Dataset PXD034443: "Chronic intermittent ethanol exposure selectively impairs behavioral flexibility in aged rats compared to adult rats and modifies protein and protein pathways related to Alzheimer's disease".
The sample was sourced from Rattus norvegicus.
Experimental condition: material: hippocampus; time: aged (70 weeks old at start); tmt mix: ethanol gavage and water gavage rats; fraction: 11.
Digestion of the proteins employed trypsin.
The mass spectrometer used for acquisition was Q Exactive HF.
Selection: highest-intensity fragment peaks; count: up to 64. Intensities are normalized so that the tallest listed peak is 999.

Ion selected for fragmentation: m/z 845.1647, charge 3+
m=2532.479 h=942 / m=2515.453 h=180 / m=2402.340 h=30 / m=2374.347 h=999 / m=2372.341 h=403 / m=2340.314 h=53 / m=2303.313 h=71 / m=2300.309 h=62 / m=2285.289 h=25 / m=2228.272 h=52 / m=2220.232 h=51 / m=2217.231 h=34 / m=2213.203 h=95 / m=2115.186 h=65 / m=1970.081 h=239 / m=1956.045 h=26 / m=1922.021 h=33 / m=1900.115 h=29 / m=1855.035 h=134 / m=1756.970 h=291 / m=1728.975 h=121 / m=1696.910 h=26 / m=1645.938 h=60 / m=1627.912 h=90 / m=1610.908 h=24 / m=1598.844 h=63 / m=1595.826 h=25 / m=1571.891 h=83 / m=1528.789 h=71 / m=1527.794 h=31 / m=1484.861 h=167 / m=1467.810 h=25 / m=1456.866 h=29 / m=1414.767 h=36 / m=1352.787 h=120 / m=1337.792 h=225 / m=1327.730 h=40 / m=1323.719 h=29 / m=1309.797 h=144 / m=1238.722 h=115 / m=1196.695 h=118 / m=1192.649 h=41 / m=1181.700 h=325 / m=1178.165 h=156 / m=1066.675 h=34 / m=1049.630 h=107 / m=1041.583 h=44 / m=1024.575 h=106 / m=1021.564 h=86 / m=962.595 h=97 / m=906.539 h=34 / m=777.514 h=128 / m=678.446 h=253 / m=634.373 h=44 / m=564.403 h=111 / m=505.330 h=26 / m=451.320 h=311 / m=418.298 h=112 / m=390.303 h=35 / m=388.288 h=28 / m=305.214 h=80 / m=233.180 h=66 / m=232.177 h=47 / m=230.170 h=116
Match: (+304.21)-LSEK(+304.21)N(+0.98)GVFSGQVNIK(+304.21) (0.99)
Mods: a TMTpro tag on the N-terminus, a TMTpro tag on K4, deamidation on N5 and a TMTpro tag on K15
Elemental formula: C95[13C]21H192N22[15N]6O33
Theoretical neutral mass: 2532.4733 Da
Precursor error: -0.4 ppm
Matched intensity: 43%
Bond coverage: 13 of 14
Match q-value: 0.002
Measured neutral mass: 2532.472 Da
Residues the ladder does not order: G10-Q11
Annotated peaks:
305.214	tag ion
390.303	a1
418.298	b1
451.320	y1
505.330	b2
564.403	y2
634.373	b3
678.446	y3
777.514	y4
962.595	y6
1049.630	y7
1066.675	b4
1181.700	b5
1196.695	y8
1238.722	b6
1309.797	a7
1337.792	b7
1352.787	y10
1456.866	a8
1467.810	y11
1484.861	b8
1571.891	b9
1610.908	b10-18
1728.975	a11
1756.970	b11
1900.115	y12
1970.081	b13